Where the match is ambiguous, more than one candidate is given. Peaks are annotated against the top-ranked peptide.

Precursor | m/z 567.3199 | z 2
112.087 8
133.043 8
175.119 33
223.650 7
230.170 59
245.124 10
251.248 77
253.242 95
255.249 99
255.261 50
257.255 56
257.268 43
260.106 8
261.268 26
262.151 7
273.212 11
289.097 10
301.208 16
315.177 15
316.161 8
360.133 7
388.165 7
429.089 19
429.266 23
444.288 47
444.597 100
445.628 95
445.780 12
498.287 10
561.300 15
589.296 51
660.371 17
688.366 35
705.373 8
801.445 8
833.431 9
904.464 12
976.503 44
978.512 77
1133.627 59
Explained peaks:
112.09 immonium R-NH3
133.04 immonium C(cam)
175.12 y1
230.17 cleaved tag
245.12 y2-NH3
262.15 y2
273.21 a1
301.21 b1
315.18 y3-H2O
316.16 y3-NH3
429.27 b2
561.30 a3
589.30 b3
660.37 a4
688.37 b4
705.37 y6
801.45 b5
833.43 y7
1133.63 parent
Possible peptides:
#1 [TMT6plex]-AQC[Carbamidomethyl]VIASR (prob. 99%)
Modified residues: a TMT 6/10/11-plex tag on the N-terminus and carbamidomethylation on C3; Molecular formula: C44[13C]4H85N14[15N]O14S; Theoretical neutral mass: 1132.6226 Da; Intensity explained: 31%; Bonds covered: 7 of 7; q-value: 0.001; From protein: 2,4-dienoyl-CoA reductase [(3E)-enoyl-CoA-producing], mitochondrial (A0A3Q2GQQ0); Taxon: Cyprinodon variegatus; Peptide ends: one end was not made by the enzyme

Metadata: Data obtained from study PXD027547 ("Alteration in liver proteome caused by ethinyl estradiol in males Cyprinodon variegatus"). The sample comes from Cyprinodon variegatus. Sample details: run type: fraction series; material: liver; sex: male; TMT mix: 5 ethinyl estradiol 100 ng/L pools and 5 solvent control (DMSO) pools; time: 7 days exposure. Proteolysis was carried out with trypsin. The mass spectrometer used for acquisition was LTQ Orbitrap Elite.